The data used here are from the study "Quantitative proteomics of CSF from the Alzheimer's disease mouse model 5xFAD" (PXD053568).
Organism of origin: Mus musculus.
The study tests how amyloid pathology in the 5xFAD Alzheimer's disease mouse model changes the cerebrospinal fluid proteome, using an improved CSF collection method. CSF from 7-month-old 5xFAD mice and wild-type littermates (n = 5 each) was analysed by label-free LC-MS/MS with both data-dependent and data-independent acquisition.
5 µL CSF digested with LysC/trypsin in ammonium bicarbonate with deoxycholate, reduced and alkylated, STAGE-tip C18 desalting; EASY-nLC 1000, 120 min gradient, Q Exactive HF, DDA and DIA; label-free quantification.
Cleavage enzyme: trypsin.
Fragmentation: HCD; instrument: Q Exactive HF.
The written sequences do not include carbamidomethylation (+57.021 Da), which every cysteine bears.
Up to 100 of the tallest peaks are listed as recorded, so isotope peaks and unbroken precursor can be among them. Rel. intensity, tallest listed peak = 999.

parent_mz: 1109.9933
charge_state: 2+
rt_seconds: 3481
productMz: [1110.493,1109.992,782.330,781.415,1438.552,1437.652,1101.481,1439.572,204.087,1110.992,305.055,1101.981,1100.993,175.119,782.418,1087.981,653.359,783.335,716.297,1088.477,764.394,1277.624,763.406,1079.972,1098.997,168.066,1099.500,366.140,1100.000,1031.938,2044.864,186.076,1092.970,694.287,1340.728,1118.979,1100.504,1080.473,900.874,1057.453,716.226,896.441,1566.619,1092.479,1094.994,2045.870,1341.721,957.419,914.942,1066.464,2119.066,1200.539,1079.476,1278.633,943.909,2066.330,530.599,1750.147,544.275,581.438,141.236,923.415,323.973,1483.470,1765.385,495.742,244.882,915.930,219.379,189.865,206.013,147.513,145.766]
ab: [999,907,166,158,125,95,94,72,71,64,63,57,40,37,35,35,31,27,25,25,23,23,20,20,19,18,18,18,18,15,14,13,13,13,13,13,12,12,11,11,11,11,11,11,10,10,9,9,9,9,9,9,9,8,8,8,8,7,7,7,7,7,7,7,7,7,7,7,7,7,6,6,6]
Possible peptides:
1. SQTNLTDCPFHDQPHLMR, carrying a sodium ion in place of a proton (+21.982 Da) at an undetermined site, probable, 90%
Source protein: Cystatin-C (Cst3, P21460) | Location: 96-113 | Organism: Mus musculus
Peak assignments: prec++ isotope (1110.493); prec++ (1109.992); b7 (782.330); y6 (781.415); y11 (1437.652); prec-NH3++ (1101.481); prec++ 2nd isotope (1110.992); prec-NH3++ isotope (1101.981); prec-H2O++ (1100.993); y1 (175.119); y6 isotope (782.418); y5 (653.359); b7 isotope (783.335); y6-NH3 (764.394); y10 (1277.624); b17 (2044.864); b15++ (900.874); y7 (896.441); b13 (1566.619); b17 isotope (2045.870); b16++ (957.419); y10 isotope (1278.633); b5 (544.275)